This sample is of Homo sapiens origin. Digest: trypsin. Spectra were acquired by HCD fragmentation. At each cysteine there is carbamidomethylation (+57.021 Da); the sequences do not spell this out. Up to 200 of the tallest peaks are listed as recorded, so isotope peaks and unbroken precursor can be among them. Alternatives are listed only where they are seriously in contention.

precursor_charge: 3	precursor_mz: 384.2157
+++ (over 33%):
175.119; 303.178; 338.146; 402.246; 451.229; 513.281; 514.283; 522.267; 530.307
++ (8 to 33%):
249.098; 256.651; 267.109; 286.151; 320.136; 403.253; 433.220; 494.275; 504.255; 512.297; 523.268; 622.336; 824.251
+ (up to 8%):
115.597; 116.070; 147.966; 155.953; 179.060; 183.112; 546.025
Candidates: {"EHALAVQVQR": "99%"}
Mods: none; Elemental formula: C49H83N17O15; Theoretical neutral mass: 1149.6255 Da; Matched intensity: 90%; Bond coverage: 8 of 9; From protein: Cilia- and flagella-associated protein 45 (CFAP45, Q9UL16); Residues: 432-441; Order not shown by the fragments: E1-H2
Peak annotations:
402.246: y3
522.267: b5
530.307: y4
513.281: y4-NH3
338.146: b3
175.119: y1
303.178: y2
451.229: b4
514.283: y4-NH3 13C
267.109: b2
523.268: b5 13C
433.220: b4-H2O
512.297: y4-H2O
320.136: b3-H2O
286.151: y2-NH3
249.098: b2-H2O
504.255: b5-H2O
403.253: y3 13C
494.275: a5